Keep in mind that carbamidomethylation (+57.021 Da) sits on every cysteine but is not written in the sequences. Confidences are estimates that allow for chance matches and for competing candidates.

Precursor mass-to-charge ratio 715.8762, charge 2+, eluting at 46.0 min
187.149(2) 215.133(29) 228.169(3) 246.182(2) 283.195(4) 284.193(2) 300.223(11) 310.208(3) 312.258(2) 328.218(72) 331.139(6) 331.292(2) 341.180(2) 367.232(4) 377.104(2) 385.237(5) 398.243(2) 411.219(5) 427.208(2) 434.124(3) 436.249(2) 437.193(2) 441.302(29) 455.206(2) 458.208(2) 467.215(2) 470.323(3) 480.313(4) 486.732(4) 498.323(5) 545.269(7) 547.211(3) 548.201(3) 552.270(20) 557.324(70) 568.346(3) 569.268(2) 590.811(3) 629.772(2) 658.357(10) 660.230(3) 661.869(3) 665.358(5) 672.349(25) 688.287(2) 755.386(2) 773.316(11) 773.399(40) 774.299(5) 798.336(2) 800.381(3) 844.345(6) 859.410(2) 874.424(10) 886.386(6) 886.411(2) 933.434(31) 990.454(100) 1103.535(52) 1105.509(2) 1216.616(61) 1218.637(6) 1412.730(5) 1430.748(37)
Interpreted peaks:
557.324	y5
672.349	y6 +D
773.399	y7 +T
933.434	y8 +C
467.215	y8(2+)
990.454	y9 +G
1103.535	y10 +L
552.270	y10(2+)
1216.616	y11 +I
665.358	y12(2+) +L
328.218	b3 +TLI
441.302	b4 +L
498.323	b5 +G
658.357	b6 +C
874.424	b8 +TD
755.386	y7-H2O
458.208	y8-H2O(2+)
486.732	y9-H2O(2+)
310.208	b3-H2O
480.313	b5-H2O
300.223	a3
1430.748	prec
284.193	ILG internal
331.139	LGC internal
411.219	PEIA internal
Peptide call: TLILGCTDPEIAK
Probability: 99%
Mass error: -7.6 ppm; Explained intensity: 80%; Backbone bonds with an ion: 8 of 12; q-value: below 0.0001; Precursor neutral mass: 1429.738 Da; Order taken from the database: P9-K13

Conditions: The sample was digested using trypsin.